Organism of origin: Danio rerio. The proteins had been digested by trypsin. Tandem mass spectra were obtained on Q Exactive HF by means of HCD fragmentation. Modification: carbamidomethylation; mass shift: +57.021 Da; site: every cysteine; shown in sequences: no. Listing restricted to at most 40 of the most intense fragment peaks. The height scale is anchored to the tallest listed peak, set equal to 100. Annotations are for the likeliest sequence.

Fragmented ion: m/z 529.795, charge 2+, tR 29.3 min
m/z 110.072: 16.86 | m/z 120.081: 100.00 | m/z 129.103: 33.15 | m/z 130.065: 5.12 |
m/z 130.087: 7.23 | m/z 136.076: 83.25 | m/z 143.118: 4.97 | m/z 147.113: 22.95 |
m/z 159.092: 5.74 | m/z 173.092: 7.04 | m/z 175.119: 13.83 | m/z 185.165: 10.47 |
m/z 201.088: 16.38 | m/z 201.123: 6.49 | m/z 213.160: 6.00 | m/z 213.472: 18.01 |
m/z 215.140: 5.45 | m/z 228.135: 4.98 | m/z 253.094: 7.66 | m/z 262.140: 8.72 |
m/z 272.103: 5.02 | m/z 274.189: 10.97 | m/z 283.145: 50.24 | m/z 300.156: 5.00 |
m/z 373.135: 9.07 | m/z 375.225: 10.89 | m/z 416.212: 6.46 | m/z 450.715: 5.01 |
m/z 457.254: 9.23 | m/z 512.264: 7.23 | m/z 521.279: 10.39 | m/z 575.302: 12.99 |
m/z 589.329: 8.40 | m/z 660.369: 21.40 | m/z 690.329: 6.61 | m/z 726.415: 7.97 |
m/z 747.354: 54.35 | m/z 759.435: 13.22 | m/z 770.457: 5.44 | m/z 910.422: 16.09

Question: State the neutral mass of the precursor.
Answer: Result 1057.575 Da; calc: (m/z − 1.00728) × 2.

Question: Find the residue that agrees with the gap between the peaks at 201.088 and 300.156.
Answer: The two peaks differ by 99.068; this matches valine (V), residue mass 99.068.

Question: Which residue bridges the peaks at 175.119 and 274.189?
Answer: The match is valine (V): gap 99.070, residue mass 99.068.

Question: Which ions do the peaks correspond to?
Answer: y1 at 175.119, y2 at 274.189, y5 at 589.329, y6 at 660.369, y7 at 759.435, b2 at 201.088, b3 at 300.156, a2 at 173.092, p-NH3++ at 521.279

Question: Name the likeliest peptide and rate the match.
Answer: EAVVAISDVR - 0.99
Further peaks fit a co-eluting peptide: FYGDAELDK, 2+, precursor 529.25. Ions: y1 at 147.113, y2 at 262.140, y3 at 375.225, y5 at 575.302, y6 at 690.329, y7 at 747.354, y8 at 910.422